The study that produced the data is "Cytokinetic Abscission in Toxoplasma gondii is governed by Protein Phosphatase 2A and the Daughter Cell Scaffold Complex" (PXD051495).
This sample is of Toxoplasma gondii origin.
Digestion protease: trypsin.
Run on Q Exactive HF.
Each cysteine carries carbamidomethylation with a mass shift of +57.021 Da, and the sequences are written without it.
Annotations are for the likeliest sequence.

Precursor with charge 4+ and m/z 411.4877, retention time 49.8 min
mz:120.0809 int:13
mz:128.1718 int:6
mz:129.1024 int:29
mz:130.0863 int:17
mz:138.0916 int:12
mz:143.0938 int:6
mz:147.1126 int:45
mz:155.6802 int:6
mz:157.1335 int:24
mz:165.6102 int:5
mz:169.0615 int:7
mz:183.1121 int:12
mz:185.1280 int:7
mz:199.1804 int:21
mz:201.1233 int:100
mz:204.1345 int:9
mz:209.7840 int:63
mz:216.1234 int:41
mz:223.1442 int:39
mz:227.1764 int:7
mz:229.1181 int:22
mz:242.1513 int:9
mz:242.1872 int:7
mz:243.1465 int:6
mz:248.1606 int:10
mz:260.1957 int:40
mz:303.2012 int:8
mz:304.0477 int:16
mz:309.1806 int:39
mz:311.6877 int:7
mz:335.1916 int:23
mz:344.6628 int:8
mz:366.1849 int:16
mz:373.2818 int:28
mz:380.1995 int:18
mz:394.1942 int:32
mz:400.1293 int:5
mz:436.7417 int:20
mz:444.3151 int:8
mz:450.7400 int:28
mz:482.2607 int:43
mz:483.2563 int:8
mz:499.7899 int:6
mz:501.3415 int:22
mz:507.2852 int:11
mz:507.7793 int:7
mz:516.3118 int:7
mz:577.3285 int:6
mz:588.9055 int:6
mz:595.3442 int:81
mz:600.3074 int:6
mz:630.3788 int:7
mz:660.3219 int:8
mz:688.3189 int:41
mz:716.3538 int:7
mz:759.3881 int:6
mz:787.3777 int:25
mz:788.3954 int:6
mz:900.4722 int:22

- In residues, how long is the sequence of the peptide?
  It contains 15 residues.

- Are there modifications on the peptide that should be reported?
  Nope.

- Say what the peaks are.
  * 147.1126 = y1
* 688.3189 = b6
* 260.1957 = y2
* 394.1942 = b7++
* 129.1024 = y1-H2O
* 450.7400 = b8++
* 373.2818 = y3
* 787.3777 = b7
* 157.1335 = a2
* 501.3415 = y5
* 900.4722 = b8
* 130.0863 = y1-NH3
* 507.2852 = b9++
* 242.1513 = internal GAL
* 444.3151 = y4
* 660.3219 = a6
* 344.6628 = b6++
* 185.1280 = b2
* 242.1872 = y2-H2O
* 630.3788 = y6
* 600.3074 = b11++
* 759.3881 = a7

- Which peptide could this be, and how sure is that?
  ALNDHHVLLEGALLK (near certain, 99%)

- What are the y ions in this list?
  y1, y2, y3, y4, y5 and y6.

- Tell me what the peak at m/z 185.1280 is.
  Assignment for m/z 185.1280: b2, i.e. the first 2 residues (AL), charge 1+.

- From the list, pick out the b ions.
  b2, b6, b7, b8, b9 and b11.

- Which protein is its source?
  Fructose-bisphosphate aldolase 1 (ald-1, Q8I8I2), residues 217 to 231; the same sequence is also encoded elsewhere (other genes: 1).